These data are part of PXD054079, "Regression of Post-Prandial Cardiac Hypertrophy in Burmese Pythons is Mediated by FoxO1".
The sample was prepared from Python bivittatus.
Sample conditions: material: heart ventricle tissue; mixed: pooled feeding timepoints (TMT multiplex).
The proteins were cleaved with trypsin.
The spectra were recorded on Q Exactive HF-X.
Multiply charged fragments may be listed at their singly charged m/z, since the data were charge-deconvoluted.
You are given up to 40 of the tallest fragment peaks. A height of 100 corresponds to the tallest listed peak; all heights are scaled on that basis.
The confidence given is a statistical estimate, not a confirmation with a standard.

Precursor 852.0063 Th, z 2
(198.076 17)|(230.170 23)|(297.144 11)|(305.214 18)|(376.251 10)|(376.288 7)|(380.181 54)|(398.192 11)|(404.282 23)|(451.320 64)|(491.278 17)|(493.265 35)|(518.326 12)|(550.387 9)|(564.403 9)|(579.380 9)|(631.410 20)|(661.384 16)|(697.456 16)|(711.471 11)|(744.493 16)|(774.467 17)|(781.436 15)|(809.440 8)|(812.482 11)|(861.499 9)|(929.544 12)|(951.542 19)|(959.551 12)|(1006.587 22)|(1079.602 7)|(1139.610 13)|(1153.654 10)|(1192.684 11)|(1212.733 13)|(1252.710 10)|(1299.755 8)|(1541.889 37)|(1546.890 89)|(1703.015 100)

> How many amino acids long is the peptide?
Residues: 10.

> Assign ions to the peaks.
451.320 = y1+ +K(tmtpro); 564.403 = y2+ +L; 711.471 = y3+ +F; 929.544 = y5+ +SM; 1212.733 = y8+ +GLL; 376.251 = b1+ +(tmtpro)-A; 491.278 = b2+ +D; 661.384 = b4+ +GL; 774.467 = b5+ +L; 861.499 = b6+ +S; 1139.610 = b8+ +MF; 1703.015 = p+; 305.214 = whole tag

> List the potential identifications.
(tmtpro)-ADGLLSMFLK(tmtpro)
Chance of being right: 0.99
Lower-ranked matches: n/a

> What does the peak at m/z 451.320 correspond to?
That's y1+ at m/z 451.320, in other words the last residue (K), charge 1+.

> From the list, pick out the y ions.
y1, y2, y3, y5 and y8.